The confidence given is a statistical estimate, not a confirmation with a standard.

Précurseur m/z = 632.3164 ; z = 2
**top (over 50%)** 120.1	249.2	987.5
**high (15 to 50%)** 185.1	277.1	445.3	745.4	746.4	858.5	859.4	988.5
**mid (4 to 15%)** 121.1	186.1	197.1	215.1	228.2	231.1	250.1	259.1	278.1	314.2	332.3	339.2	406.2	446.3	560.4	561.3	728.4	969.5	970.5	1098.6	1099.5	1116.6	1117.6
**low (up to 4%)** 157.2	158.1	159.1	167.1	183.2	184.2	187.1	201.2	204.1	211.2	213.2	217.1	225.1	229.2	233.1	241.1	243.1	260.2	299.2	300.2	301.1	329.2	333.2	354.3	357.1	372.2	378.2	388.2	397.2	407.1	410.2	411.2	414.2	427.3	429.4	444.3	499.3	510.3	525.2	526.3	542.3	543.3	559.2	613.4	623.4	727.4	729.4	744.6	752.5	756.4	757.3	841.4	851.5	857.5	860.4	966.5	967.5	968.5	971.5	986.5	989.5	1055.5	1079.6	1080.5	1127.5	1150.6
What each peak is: 185.1 -> y1 +R[+10.0083]; 332.3 -> y2 +F; 445.3 -> y3 +L; 560.4 -> y4 +D; 745.4 -> y6 +NA; 858.5 -> y7 +L; 987.5 -> y8 +E; 1116.6 -> y9 +E; 277.1 -> b2 +FE; 406.2 -> b3 +E; 1079.6 -> b9; 167.1 -> y1-18; 314.2 -> y2-18; 427.3 -> y3-18; 542.3 -> y4-18; 543.3 -> y4-17; 727.4 -> y6-18; 728.4 -> y6-17; 969.5 -> y8-18; 1098.6 -> y9-18; 259.1 -> b2-18; 249.2 -> a2; 407.1 -> b3 isotope; 446.3 -> y3 isotope; 561.3 -> y4 isotope; 729.4 -> y6-17 isotope; 746.4 -> y6 isotope; 859.4 -> y7 isotope; 988.5 -> y8 isotope; 1117.6 -> y9 isotope
Call: FEELNADLFR[+10.0083] (prob. 99%)
Modifications: a heavy SILAC label on R10
Chemical formula: C51[13C]6H84N10[15N]4O18
Precursor error: +0.9 ppm
Matched intensity: 63%
Precursor neutral mass: 1262.618 Da
Order taken from the database: N5-A6

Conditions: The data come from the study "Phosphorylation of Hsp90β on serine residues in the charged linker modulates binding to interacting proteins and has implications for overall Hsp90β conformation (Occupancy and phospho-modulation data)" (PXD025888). Sample organism: Homo sapiens. The measurements were made on Orbitrap Fusion. Expect fragment mass errors of up to 0.5 m/z.